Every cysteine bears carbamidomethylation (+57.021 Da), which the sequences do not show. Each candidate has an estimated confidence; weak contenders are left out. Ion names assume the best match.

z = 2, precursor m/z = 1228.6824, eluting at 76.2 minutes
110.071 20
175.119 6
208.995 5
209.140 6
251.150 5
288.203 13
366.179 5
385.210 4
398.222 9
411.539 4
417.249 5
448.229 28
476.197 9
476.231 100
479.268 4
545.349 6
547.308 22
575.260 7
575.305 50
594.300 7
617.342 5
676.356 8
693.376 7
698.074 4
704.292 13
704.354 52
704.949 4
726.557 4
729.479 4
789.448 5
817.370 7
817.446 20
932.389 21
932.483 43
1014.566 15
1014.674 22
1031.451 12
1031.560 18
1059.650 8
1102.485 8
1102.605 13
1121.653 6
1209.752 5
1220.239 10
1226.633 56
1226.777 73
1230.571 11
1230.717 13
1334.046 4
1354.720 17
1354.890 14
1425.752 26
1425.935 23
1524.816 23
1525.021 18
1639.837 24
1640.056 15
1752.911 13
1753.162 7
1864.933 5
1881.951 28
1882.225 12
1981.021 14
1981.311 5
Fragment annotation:
ion	m/z
H immonium	110.07
y1+	175.12
y2+	288.20
HVE internal	366.18
y3+	417.25
b4+	476.23
HVEL internal	479.27
y4+	545.35
a5+	547.31
b5+	575.31
b6+	704.35
y6+	729.48
b15-NH3+	1639.84
First choice: [-17.0265]-QQVHVELDVAKPDLTAALKEIR (good, 90%)
Mods: cyclisation to pyroglutamate on the N-terminus
Cleavages seen: 8 of 21
Organism: Homo sapiens

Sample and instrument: The sample analysed here came from Homo sapiens. Recorded for this sample: clinical group: histologically normal; time: adult; material: frontal cortex; extract: basic reversed-phase peptide fractionation; method: basic reversed-phase fractionation, LTQ Orbitrap Elite; fraction: 13. For digestion, trypsin was used. Peptides were fragmented with HCD.